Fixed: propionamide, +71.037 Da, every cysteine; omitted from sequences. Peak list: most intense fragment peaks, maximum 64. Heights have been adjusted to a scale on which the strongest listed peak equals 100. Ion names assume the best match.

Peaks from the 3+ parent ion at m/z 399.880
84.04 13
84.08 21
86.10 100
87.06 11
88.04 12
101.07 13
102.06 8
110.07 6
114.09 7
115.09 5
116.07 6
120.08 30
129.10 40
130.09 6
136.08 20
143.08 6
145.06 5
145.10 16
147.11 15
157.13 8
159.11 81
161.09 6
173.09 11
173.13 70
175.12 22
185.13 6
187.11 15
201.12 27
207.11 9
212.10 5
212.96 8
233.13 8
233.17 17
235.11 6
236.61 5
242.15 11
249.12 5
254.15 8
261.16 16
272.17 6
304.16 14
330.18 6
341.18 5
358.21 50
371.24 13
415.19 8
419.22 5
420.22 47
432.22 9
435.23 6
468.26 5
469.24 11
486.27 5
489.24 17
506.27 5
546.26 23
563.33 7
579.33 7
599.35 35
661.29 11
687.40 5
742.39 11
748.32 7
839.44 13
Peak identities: none
Peptide call: none found
Precursor neutral mass: 1196.618 Da

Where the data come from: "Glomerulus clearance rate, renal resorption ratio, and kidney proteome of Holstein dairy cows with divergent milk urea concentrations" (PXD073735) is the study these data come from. In terms of species, the sample is from Bos taurus. Protein digestion was performed with trypsin. The experiment used Q Exactive HF as its mass spectrometer.